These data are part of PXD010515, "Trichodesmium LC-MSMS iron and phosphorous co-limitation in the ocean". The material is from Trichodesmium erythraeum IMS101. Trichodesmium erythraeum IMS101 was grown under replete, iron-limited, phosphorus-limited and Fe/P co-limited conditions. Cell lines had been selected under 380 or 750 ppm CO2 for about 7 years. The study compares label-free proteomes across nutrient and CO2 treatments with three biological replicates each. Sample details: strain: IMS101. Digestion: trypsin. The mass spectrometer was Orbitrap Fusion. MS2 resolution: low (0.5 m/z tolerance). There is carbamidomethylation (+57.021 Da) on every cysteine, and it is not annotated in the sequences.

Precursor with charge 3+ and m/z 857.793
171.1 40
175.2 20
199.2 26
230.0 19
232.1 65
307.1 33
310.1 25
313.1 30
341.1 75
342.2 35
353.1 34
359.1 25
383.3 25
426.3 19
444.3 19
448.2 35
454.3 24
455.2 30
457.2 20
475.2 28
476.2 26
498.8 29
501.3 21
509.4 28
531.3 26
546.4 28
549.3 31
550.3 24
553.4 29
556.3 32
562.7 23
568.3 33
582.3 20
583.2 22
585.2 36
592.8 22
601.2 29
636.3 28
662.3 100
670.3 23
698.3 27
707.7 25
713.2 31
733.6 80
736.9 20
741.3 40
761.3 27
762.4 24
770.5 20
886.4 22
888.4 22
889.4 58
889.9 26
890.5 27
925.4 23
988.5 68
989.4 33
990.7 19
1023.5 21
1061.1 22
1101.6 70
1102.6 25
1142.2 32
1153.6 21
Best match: QDDILAGIVASSSNVLVQVLTTDGR [high, 99%]
Modified residues: none
Monoisotopic mass: 2570.3552 Da
Explained intensity: 40%
Cleavages seen: 13 of 24
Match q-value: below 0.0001
Taxon: Trichodesmium erythraeum
Observed mass: 2570.357 Da
Peak labels: y1 175.2, y2 232.1, y4 448.2, y5 549.3, y6 662.3, y7 761.3, y8 889.4, y9 988.5, y10 1101.6, b3 359.1, b5 585.2, b7 713.2, b9 925.4, b3-H2O 341.1, b4-NH3 455.2, b5-NH3 568.3, b12-NH3 1153.6, y9 13C 989.4, y10 13C 1102.6